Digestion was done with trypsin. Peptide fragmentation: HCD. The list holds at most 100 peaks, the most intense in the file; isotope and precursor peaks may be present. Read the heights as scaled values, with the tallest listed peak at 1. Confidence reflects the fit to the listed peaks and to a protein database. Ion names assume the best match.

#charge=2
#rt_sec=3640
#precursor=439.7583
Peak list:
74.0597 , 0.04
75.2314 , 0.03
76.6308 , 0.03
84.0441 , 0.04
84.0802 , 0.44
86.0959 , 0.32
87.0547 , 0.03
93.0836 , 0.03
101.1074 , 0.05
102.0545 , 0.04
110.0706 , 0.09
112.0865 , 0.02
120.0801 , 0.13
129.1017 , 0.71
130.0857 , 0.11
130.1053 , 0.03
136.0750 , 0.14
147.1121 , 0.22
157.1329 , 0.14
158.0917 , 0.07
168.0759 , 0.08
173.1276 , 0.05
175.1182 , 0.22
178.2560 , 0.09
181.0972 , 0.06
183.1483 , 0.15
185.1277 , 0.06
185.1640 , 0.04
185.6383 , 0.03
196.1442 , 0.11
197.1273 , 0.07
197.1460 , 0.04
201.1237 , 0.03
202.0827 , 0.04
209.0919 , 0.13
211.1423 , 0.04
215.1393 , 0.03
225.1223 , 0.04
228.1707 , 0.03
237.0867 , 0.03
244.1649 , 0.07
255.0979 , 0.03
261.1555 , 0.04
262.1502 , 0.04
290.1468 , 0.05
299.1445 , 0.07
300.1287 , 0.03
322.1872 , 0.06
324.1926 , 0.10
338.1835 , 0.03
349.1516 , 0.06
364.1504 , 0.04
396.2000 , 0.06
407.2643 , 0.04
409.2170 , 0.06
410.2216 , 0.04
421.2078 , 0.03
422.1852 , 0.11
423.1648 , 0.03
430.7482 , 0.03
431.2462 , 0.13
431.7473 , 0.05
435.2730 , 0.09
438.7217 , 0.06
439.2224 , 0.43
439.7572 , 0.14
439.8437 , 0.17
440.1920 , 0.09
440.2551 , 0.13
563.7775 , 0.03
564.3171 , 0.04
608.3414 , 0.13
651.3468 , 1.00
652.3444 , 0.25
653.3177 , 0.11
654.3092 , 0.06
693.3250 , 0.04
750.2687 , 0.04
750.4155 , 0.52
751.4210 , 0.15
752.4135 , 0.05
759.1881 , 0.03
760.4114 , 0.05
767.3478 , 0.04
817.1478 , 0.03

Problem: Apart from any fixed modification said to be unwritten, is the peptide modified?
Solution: Negative.

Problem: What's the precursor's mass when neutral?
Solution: 877.502 Da; that is (m/z − 1.00728) times 2.

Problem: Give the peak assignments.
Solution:
- imm E-H2O, 84.0441
- imm K-NH3, 84.0802
- imm L/I, 86.0959
- a1, 101.1074
- imm E, 102.0545
- imm R-NH3, 112.0865
- imm F, 120.0801
- y1-NH3, 158.0917
- y1, 175.1182
- b2-NH3, 211.1423
- b2, 228.1707
- SEF internal, 364.1504
- prec-H2O²⁺, 430.7482
- prec-NH3²⁺, 431.2462
- prec-NH3²⁺+i, 431.7473
- y3, 435.2730
- prec²⁺, 439.7572
- prec²⁺+i, 440.2551
- y4, 564.3171
- y5, 651.3468
- y5+i, 652.3444
- y6, 750.4155
- y6+i, 751.4210

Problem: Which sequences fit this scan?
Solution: KVSEFLR
Posterior probability: 95%
Other possibilities: none found

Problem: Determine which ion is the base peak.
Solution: m/z 651.3468 is y5: the last 5 residues (SEFLR), charge 1+.

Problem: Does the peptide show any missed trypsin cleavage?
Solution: Missed after K1; count 1.

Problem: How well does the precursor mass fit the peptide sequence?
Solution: Referenced to the computed m/z of 439.7584, the error is -0.1 ppm.